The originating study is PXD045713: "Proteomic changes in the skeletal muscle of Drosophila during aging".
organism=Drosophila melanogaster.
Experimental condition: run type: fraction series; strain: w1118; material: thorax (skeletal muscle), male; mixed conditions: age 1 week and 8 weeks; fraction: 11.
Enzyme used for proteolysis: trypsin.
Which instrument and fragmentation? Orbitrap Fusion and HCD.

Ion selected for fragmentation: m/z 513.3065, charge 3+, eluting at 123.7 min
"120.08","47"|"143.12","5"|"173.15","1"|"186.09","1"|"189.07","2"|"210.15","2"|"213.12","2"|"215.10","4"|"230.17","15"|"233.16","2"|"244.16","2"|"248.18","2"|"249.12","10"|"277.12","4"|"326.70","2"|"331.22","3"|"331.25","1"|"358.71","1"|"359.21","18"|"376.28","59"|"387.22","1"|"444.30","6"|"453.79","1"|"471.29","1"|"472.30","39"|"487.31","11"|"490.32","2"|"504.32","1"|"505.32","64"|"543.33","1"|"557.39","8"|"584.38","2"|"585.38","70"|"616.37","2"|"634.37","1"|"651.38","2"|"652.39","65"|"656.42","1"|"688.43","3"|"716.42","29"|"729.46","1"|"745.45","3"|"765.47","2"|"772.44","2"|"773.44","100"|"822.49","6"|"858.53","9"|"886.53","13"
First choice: [TMT6plex]-ELLMGIFEK[TMT6plex] - 99%
Mods: a TMT 6/10/11-plex tag on the N-terminus and a TMT 6/10/11-plex tag on K9; Theoretical neutral mass: 1536.8991 Da; Precursor error: -0.9 ppm; Intensity explained: 94%; Backbone bonds with an ion: 8 of 8; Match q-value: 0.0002; Neutral mass: 1536.898 Da
Peak assignments:
376.28	y1
505.32	y2
652.39	y3
326.70	y3²⁺
765.47	y4
822.49	y5
359.21	b1
472.30	b2
585.38	b3
716.42	b4
773.44	b5
886.53	b6
487.31	y2-H2O
244.16	y2-H2O²⁺
634.37	y3-H2O
331.22	a1
444.30	a2
557.39	a3
688.43	a4
745.45	a5
858.53	a6
189.07	int MG
249.12	int FE-CO
277.12	int FE
120.08	F immonium
230.17	intact tag